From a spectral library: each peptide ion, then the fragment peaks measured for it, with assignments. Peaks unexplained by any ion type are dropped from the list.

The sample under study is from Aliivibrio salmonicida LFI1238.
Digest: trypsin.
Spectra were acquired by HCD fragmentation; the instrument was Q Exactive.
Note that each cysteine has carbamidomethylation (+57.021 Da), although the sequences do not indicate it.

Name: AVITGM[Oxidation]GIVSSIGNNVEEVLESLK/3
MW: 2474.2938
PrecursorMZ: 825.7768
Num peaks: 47
171.11 409 b2+
173.13 154 int SI-CO
183.11 67 int SI-H2O
185.16 144 int VI-CO
187.11 141 int VS
187.14 68 int IT-CO
197.13 114 int IT-H2O
201.12 168 int SI
205.06 63 int GM[Oxidation]
213.16 92 int VI
215.14 192 int IT
217.08 85 int ES
229.09 63 int NN
229.12 145 int VE
241.08 65 int EE-H2O
243.13 98 int LE
259.09 78 int EE
260.20 108 y2+
284.20 218 b3+
286.11 79 int GNN
312.16 101 int LES-H2O
330.17 71 int LES
342.20 101 int EVL
347.23 331 y3+
358.16 142 int VEE
367.23 74 b4-H2O+
385.24 151 b4+
458.26 112 y4-H2O+
476.27 249 y4+
561.31 71 a6+
589.30 123 b6+
589.36 294 y5+
628.31 63 b7-H2O+
646.32 169 b7+
688.42 210 y6+
741.39 81 b8-H2O+
759.41 207 b8+
817.47 258 y7+
858.47 134 b9+
928.50 130 y8-H2O+
946.51 999 y8+
1045.58 259 y9+
1159.62 109 y10+
1273.67 87 y11+
1313.66 126 y12-NH3+
1330.68 315 y12+
1600.81 61 y15-NH3+
How sure: 90%

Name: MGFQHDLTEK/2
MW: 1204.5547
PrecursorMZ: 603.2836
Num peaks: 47
84.04 247 imm. E-H2O
84.08 675 imm. K-NH3
86.10 360 imm. L/I
88.04 61 imm. D
101.07 325 imm. Q
101.11 23 imm. K
102.06 188 imm. E
104.05 646 imm. M
110.07 828 imm. H
120.08 999 imm. F
129.10 916 y1-H2O+
130.09 491 y1-NH3+
147.11 723 y1+
161.07 68 a2+
177.10 186 int GF-CO
189.07 297 b2+
205.10 97 int GF
253.09 122 int HD
258.14 242 y2-H2O+
266.13 22 int QH
276.13 123 int FQ
276.15 138 y2+
308.14 26 a3+
333.16 50 int GFQ
336.14 136 b3+
366.18 50 int HDL
371.69 31 y6++
377.20 165 y3+
381.15 55 int QHD
426.71 113 y7-H2O++
427.21 132 y7-NH3++
490.29 97 y4+
509.25 70 y8++
529.25 24 y9-NH3++
537.76 142 y9++
573.26 27 a5+
601.25 26 b5+
605.31 161 y5+
716.28 86 b6+
724.37 42 y6-H2O+
742.37 293 y6+
829.37 23 b7+
852.42 28 y7-H2O+
853.40 57 y7-NH3+
870.43 82 y7+
930.41 58 b8+
1074.51 53 y9+
How sure: 99%

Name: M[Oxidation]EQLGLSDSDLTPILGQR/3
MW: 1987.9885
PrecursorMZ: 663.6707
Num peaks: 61
143.12 28 int LG-CO
158.09 21 y1-NH3+
171.11 27 int LG
175.07 19 int SD-CO
175.12 126 y1+
183.11 18 int LS-H2O
183.15 199 int PI-CO
185.06 30 int SD-H2O
186.09 17 int GQ
187.14 21 int LT-CO
197.13 34 int LT-H2O
199.18 70 int IL-CO
201.12 43 int LS
203.07 90 int SD
211.14 143 int PI
213.09 17 b2-CH4SO+
214.15 25 int QL-CO
215.14 40 int LT
227.18 56 int IL
229.12 24 int DL
242.15 20 int QL
249.09 30 a2+
259.07 29 b2-H2O+
272.09 22 int SDS-H2O
277.09 90 b2+
290.10 19 int SDS
299.17 30 int QLG
300.08 19 int DSD-H2O
312.19 17 int LTP
318.09 21 int DSD
324.23 33 int PIL
330.17 17 int DLT
341.15 42 b3-CH4SO+
342.21 212 y6++
343.17 17 y3-NH3+
360.20 171 y3+
392.74 28 y7++
405.12 40 int SDSD
405.14 193 b3+
456.26 35 y4-NH3+
473.28 297 y4+
511.25 18 b5-CH4SO+
518.23 80 b4+
575.25 65 b5+
586.37 123 y5+
624.33 25 b6-CH4SO+
660.34 26 a6+
666.39 37 y6-NH3+
670.32 26 b6-H2O+
671.31 24 b6-NH3+
683.42 999 y6+
688.33 100 b6+
775.36 20 b7+
784.47 220 y7+
890.39 17 b8+
897.55 44 y8+
1012.58 23 y9+
1028.45 16 b10-CH4SO+
1074.44 21 b10-H2O+
1075.43 21 b10-NH3+
1092.45 97 b10+
How sure: 99%

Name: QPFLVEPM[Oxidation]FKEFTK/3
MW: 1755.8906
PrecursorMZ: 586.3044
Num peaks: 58
129.10 462 y1-H2O+
130.09 264 y1-NH3+
147.11 315 y1+
185.16 159 int LV-CO
201.12 261 int VE-CO
208.11 503 b2-H2O+
209.09 415 b2-NH3+
213.16 155 int LV
217.13 51 int PF-CO
229.12 160 int VE
230.15 71 y2-H2O+
233.16 515 int FL-CO
245.10 160 int PM[Oxidation]
245.13 35 int PF
248.16 186 y2+
249.12 36 int FT
261.16 300 int FL
276.17 72 int FK
277.12 36 int EF
342.20 32 int LVE
355.18 76 b3-H2O+
356.16 152 b3-NH3+
358.21 29 int PFL
360.23 59 int FLV
392.16 36 int PM[Oxidation]F
395.23 147 y3+
400.22 34 y6++
405.21 36 int FKE
441.74 38 y7-CH4SO++
468.26 296 b4-H2O+
469.24 101 b4-NH3+
473.74 84 y7++
490.27 497 y8-CH4SO++
506.26 74 y4-H2O+
513.26 97 y8-H2O++
522.26 999 y8++
524.27 232 y4+
567.33 252 b5-H2O+
577.78 299 y9-H2O++
580.30 140 parent-H2O+++
636.32 89 y10++
649.30 38 int PM[Oxidation]FKE
652.37 149 y5+
672.83 29 b11-H2O++
673.34 35 b11-H2O++ M+1
692.86 46 y11++
696.37 449 b6-H2O+
796.37 42 int PM[Oxidation]FKEF
799.43 247 y6+
882.47 82 y7-CH4SO+
940.46 38 b8-H2O+
946.47 46 y7+
979.52 249 y8-CH4SO+
1025.51 40 y8-H2O+
1043.52 276 y8+
1108.57 46 y9-CH4SO+
1172.56 44 y9+
1271.64 28 y10+
How sure: 99%